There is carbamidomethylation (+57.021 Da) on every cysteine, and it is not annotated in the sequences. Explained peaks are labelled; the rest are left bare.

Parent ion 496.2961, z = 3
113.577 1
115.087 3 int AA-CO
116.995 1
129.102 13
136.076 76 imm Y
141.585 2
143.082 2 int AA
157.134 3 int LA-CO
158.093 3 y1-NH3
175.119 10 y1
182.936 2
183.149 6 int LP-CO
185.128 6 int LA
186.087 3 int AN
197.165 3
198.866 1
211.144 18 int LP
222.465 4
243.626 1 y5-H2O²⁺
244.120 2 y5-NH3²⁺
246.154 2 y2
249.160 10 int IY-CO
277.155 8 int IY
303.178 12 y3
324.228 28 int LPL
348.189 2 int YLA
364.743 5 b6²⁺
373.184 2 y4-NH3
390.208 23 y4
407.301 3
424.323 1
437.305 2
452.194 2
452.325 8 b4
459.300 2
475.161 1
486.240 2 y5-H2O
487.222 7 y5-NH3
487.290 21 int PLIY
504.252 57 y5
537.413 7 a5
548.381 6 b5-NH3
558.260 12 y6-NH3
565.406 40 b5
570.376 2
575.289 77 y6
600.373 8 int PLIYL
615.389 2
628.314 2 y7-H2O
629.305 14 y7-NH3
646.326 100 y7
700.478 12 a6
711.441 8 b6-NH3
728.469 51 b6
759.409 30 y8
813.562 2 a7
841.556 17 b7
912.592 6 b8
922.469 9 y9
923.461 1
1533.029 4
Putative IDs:
- KLPLIYLAANSGAR, firm, 99%
Modified residues: none | Molecular formula: C68H115N19O18 | Calculated monoisotopic mass: 1485.8667 Da | Error: -0.2 ppm | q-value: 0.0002 | Order not fixed by the main ion series: K1-L4

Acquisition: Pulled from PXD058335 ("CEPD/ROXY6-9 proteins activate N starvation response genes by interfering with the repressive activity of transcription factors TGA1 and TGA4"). The biological source of the sample is Arabidopsis thaliana. Recorded for this sample: strain: Col-0; material: root; treatment: biotin 150 µM, 1 h; extract: streptavidin pull-down of biotinylated proteins. Protease used: trypsin. Spectra from Q Exactive HF. Fragments with a clear isotope pattern were recalculated as singly charged ions.